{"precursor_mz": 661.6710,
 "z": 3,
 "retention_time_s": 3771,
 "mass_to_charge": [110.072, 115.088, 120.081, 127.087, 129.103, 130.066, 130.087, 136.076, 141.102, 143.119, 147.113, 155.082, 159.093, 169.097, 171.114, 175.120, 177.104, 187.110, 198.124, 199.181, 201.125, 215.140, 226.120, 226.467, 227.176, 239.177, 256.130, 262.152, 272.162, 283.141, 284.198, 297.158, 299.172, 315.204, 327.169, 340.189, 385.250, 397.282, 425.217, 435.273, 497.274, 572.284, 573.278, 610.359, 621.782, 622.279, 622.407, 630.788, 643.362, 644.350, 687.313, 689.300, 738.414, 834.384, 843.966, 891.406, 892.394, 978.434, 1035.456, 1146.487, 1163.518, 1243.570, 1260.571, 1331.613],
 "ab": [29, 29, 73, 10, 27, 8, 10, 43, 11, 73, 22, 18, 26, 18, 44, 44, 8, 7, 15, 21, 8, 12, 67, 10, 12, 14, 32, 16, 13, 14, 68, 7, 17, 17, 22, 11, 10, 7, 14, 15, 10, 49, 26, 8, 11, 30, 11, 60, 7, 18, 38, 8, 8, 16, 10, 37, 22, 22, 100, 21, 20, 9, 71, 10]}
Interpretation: GIIITGPAPQGSGFDFYSR
Confidence: 99%
Mods: none | Elemental formula: C91H135N23O27 | Mass error: +0.7 ppm | Explained intensity: 74% | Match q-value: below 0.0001 | Observed mass: 1981.991 Da | Order not fixed by the main ion series: G1-I2, T5-P7
Labelled peaks:
y9 1035.456
a2 143.119
imm(F) 120.081
y11 1260.571
b3 284.198
PQ internal 226.120
y11++ 630.788
y4 572.284
b2 171.114
y1 175.120
imm(Y) 136.076
y5 687.313
y7 891.406
TGP internal 256.130
y11-NH3++ 622.279
TGPA internal 327.169
y8 978.434
y10-NH3 1146.487
II-CO internal 199.181
y10 1163.518
GP internal 155.082
PA internal 169.097
y6 834.384
y2 262.152
PQ-CO internal 198.124
PQG internal 283.141
y3 425.217
ITG internal 272.162
IT internal 215.140
II internal 227.176
y11-H2O++ 621.782
PA-CO internal 141.102
GP-CO internal 127.087
y12 1331.613
APQ internal 297.158
b4 397.282

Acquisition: Protease: trypsin. Ions fragmented via HCD.